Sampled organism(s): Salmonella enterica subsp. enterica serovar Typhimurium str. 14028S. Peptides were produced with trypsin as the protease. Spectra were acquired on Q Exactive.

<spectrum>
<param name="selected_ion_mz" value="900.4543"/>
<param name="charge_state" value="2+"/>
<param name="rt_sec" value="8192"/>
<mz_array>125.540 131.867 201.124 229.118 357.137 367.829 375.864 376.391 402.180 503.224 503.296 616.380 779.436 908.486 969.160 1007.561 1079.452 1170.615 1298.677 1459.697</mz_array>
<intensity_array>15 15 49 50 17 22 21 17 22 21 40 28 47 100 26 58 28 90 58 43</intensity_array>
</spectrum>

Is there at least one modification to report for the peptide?
Yes, it bears carbamidomethylation on C4.

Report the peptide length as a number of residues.
14 residues.

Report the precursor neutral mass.
1798.894 Da, the result of (m/z minus 1.00728) times 2.

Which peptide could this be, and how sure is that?
DILC[Carbamidomethyl]QYVEYITNIR, 99%

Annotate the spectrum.
908.486 → y7
1170.615 → y9
1007.561 → y8
1298.677 → y10
229.118 → b2
201.124 → a2
779.436 → y6
503.296 → y4
616.380 → y5
402.180 → int LC[Carbamidomethyl]Q

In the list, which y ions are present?
y4, y5, y6, y7, y8, y9 and y10.